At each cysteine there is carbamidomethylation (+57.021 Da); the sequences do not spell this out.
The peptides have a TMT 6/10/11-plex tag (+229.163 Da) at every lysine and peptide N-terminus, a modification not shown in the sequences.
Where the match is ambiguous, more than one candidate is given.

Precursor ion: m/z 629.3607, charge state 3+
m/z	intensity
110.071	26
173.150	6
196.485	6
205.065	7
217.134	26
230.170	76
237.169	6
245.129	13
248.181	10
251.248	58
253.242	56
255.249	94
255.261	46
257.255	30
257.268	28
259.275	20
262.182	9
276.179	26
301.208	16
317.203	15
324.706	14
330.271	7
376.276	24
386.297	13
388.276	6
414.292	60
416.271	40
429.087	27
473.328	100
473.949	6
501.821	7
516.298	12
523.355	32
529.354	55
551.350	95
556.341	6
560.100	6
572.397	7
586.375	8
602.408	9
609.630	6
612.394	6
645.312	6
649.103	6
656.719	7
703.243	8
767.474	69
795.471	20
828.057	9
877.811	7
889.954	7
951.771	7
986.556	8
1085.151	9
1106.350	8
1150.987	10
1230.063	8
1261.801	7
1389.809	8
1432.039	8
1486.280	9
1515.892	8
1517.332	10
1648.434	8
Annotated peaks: 110.071 (imm H) | 230.170 (whole tag) | 237.169 (y2++) | 276.179 (b3++) | 301.208 (b1) | 324.706 (b4++) | 376.276 (y1) | 386.297 (a2) | 414.292 (b2) | 473.328 (y2) | 523.355 (a3) | 551.350 (b3) | 572.397 (y3) | 767.474 (a5) | 795.471 (b5)
Candidates:
  ALHPFVM(ox)GSEVPK (0.99)
Mods: oxidation on M7
Elemental formula: C81[13C]8H142N18[15N]2O22S
Theoretical neutral mass: 1885.0537 Da
Error: +3.5 ppm
Share of listed intensity explained: 43%
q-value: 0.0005
Protein: glutathione transferase (A0A3Q2FE54)

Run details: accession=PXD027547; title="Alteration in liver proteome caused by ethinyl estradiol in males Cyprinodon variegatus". Sample: Cyprinodon variegatus. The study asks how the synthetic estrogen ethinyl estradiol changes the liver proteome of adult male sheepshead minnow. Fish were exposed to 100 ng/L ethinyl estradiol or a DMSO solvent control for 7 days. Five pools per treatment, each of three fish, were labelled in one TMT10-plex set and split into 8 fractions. The sample: run type: fraction series; material: liver; sex: male; TMT mix: 5 ethinyl estradiol 100 ng/L pools and 5 solvent control (DMSO) pools; time: 7 days exposure. Digestion was done with trypsin. Instrument = LTQ Orbitrap Elite.